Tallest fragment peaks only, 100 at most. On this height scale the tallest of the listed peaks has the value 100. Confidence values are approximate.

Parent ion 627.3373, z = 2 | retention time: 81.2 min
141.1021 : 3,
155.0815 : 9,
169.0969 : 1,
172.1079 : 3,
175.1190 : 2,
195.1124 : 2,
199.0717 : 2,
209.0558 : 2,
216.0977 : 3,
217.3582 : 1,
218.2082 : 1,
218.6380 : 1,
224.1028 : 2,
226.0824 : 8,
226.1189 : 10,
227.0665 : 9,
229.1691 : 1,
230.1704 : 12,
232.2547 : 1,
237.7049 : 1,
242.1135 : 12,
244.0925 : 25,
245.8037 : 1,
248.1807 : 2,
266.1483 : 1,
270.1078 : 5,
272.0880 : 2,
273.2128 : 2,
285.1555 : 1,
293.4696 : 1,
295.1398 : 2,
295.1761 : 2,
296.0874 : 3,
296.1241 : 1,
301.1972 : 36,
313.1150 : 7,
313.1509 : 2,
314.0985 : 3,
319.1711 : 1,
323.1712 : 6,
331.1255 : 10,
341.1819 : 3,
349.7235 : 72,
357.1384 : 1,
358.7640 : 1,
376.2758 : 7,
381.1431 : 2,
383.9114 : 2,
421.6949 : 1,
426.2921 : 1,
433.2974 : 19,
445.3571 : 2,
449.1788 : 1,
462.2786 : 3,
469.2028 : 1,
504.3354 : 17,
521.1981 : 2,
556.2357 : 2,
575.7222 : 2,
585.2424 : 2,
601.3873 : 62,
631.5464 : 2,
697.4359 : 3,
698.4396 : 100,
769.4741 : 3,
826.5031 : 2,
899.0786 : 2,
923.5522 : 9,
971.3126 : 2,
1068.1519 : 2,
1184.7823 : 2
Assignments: 376.2758 [y1 +K(+229.16)]; 433.2974 [y2 +G]; 504.3354 [y3 +A]; 601.3873 [y4 +P]; 698.4396 [y5 +P]; 349.7235 [y5^2+]; 769.4741 [y6 +A]; 826.5031 [y7 +G]; 923.5522 [y8 +P]; 462.2786 [y8^2+]; 244.0925 [b2 +NE]; 331.1255 [b3 +S]; 556.2357 [b6 +PGA]; 226.0824 [b2-18]; 227.0665 [b2-17]; 313.1150 [b3-18]; 314.0985 [b3-17]; 216.0977 [a2]; 141.1021 [internal-AP-28]; 155.0815 [internal-PG]; 169.0969 [internal-AP]; 195.1124 [internal-PP]; 224.1028 [internal-SPG-18]; 226.1189 [internal-PGA]; 242.1135 [internal-SPG]; 266.1483 [internal-APP]; 313.1509 [internal-SPGA]; 323.1712 [internal-PGAP]; 230.1704 [tag ion]
Peptide call: NESPGAPPAGK(+229.16)
Est. probability: 0.99
Mods: a TMT 6/10/11-plex tag on K11
Elemental formula: C51[13C]4H89N14[15N]O18
Precursor error: -1.1 ppm
Source protein: Regulator of G-protein signaling 3 (RGS3, P49796)
Location: 1042-1052
Taxon: Homo sapiens
Measured neutral mass: 1252.660 Da
Order taken from the database: N1-E2

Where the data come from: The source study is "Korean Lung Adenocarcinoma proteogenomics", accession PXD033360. This sample is of Homo sapiens origin. Conditions of this sample: material: lung tissue; clinical group: never-smoker lung adenocarcinoma without EGFR or ALK alteration; extract: tryptic peptides, high-pH reversed-phase fraction, global proteome; fraction: 9. Digestion of the proteins employed trypsin. Mass spectrometer: Q Exactive. Fragmentation method: HCD.